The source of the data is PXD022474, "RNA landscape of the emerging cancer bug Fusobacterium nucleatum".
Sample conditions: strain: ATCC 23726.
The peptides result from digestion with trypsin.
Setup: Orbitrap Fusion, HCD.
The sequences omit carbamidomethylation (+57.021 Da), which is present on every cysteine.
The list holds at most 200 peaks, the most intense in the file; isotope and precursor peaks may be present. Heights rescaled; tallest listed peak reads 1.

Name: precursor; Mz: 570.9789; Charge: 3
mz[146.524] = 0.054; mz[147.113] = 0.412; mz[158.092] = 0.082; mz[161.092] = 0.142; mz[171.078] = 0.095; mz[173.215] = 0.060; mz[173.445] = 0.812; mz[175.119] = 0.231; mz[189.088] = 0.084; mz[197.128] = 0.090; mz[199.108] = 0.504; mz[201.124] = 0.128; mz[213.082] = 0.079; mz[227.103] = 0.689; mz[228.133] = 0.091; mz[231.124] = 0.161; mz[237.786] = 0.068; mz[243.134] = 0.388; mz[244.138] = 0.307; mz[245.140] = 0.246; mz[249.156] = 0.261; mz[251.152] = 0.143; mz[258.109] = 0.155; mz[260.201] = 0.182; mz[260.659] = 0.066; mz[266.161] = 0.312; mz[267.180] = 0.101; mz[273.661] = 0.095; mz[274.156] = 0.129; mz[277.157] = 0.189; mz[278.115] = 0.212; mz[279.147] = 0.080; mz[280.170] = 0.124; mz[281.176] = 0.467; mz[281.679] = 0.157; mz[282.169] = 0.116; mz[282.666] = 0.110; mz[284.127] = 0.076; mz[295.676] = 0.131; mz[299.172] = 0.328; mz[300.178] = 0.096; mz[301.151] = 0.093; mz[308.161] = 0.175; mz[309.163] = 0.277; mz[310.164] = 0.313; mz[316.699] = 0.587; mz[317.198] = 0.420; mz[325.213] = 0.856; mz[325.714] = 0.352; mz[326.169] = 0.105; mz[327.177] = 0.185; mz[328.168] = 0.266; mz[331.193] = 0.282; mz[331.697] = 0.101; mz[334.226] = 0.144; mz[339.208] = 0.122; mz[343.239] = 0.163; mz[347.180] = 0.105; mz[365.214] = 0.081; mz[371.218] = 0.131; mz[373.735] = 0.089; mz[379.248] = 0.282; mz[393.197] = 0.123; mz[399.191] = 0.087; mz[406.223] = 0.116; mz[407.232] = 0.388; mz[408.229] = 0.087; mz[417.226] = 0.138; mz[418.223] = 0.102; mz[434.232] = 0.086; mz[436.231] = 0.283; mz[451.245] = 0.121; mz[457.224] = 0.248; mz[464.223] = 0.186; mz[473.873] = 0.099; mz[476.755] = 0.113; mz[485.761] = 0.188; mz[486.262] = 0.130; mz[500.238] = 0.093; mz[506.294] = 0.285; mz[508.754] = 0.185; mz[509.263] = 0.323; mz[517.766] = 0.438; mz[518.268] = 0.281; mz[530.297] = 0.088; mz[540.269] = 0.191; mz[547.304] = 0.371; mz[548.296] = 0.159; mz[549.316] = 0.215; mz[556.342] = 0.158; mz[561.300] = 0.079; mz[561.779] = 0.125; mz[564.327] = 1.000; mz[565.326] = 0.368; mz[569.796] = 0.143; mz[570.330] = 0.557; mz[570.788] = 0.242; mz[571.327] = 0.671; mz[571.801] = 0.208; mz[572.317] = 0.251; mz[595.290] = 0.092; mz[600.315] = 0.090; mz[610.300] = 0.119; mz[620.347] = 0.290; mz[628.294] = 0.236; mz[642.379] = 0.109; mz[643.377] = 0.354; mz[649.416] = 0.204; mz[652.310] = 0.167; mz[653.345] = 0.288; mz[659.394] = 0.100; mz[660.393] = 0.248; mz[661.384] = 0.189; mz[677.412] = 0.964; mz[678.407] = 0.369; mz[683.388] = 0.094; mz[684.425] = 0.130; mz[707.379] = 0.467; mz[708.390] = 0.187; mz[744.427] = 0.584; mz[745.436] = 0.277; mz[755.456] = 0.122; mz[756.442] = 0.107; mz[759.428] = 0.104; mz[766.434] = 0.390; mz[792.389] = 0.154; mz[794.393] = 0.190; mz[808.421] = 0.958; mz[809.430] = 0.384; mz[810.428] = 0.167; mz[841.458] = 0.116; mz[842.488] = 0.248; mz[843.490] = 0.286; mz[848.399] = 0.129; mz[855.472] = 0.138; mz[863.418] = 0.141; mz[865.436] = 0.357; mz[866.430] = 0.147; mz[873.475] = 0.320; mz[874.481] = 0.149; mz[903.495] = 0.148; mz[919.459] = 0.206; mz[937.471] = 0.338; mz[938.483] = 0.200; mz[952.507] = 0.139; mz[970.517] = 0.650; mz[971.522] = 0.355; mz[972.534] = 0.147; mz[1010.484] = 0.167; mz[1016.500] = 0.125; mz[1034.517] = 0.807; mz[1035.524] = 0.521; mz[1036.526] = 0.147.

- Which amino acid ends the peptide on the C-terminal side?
  K, that is, lysine.

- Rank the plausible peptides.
  KHLNALPETSNVM(ox)LK
ID confidence: 0.99

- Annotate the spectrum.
  147.113	y1
260.201	y2
407.232	y3
506.294	y4
620.347	y5
707.379	y6
808.421	y7
937.471	y8
1034.517	y9
517.766	y9²⁺
266.161	b2
379.248	b3
564.327	b5
282.666	b5²⁺
677.412	b6
339.208	b6²⁺
903.495	b8
556.342	y5-CH4SO
643.377	y6-CH4SO
744.427	y7-CH4SO
919.459	y8-H2O
970.517	y9-CH4SO
1016.500	y9-H2O
485.761	y9-CH4SO²⁺
508.754	y9-H2O²⁺
547.304	b5-NH3
273.661	b5-H2O²⁺
274.156	b5-NH3²⁺
659.394	b6-H2O
660.393	b6-NH3
756.442	b7-H2O
649.416	a6
299.172	int. LNA
301.151	int. SNV
436.231	int. HLNA
628.294	int. PETSNV
300.178	int. LNA 13C
486.262	y9-CH4SO²⁺ 13C
518.268	y9²⁺ 13C
565.326	b5 13C
745.436	y7-CH4SO 13C
809.430	y7 13C
810.428	y7 13C2
938.483	y8 13C
971.522	y9-CH4SO 13C
972.534	y9-CH4SO 13C2
1035.524	y9 13C
1036.526	y9 13C2